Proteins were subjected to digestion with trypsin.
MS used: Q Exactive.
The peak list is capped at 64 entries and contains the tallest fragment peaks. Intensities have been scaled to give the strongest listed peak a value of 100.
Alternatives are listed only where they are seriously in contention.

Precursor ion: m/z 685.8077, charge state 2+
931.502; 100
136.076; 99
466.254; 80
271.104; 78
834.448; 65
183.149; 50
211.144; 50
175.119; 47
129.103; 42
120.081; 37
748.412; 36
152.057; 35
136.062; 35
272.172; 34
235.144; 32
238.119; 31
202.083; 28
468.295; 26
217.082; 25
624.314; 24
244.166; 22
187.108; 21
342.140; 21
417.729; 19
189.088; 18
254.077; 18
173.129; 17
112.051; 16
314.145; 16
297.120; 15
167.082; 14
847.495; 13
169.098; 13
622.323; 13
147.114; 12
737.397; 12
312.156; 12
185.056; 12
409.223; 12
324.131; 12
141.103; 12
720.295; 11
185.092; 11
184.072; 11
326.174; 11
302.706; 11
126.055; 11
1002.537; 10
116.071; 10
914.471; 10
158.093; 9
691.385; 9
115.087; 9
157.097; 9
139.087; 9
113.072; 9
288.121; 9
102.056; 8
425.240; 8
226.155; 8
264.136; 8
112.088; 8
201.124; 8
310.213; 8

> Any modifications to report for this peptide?
Yes, record phosphorylation on S3.

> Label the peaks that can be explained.
y1 at 175.12, y3 at 409.22, y5 at 624.31, y6 at 737.40, y7 at 834.45, y7^2+ at 417.73, y8 at 931.50, y8^2+ at 466.25, y9 at 1002.54, b2 at 202.08, y1-NH3 at 158.09, y8-NH3 at 914.47, b2-H2O at 184.07, b2-NH3 at 185.06, b3-H3PO4 at 271.10, b4-H3PO4 at 342.14, imm(R-NH3) at 112.09, imm(F) at 120.08

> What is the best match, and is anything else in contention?
SNS(+79.97)APPLSQFSR (confidence 0.98)

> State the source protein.
Ca2+-modulated nonselective cation channel polycystin (NCU05386, V5IQY6), residues 12 to 23.